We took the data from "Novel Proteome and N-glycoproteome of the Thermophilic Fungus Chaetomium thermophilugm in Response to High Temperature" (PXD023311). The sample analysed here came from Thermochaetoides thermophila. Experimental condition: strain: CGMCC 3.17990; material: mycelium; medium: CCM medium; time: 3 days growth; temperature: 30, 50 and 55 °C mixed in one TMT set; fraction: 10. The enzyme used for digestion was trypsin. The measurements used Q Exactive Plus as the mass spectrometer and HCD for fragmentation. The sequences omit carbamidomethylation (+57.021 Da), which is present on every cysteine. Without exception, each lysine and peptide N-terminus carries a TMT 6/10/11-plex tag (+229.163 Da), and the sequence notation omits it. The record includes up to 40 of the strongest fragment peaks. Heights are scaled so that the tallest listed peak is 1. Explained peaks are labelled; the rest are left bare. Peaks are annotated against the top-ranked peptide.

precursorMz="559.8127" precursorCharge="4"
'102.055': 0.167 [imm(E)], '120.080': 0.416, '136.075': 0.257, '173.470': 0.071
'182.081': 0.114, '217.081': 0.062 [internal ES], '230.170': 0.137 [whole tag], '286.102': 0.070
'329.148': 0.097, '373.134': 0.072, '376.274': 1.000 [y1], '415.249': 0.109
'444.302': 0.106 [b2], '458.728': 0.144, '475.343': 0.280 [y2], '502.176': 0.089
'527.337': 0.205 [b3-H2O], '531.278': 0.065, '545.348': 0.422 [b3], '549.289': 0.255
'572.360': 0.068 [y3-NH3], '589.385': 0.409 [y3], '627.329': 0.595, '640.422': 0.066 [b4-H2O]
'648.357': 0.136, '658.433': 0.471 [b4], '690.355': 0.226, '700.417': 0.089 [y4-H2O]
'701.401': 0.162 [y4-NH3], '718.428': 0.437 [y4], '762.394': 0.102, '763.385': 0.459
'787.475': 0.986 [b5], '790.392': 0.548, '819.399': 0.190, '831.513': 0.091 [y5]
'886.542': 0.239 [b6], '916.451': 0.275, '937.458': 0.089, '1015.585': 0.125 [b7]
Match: TITLEVESSDTIENVK
Estimated confidence: 99%
PTMs: only the fixed ones
Elemental formula: C91[13C]8H168N20[15N]2O35
Monoisotopic mass: 2235.2252 Da
Precursor mass error: -1.5 ppm
Explained intensity: 56%
Backbone bonds with an ion: 11 of 15
Measured neutral mass: 2235.222 Da
Order not shown by the fragments: T1-I2, S8-T11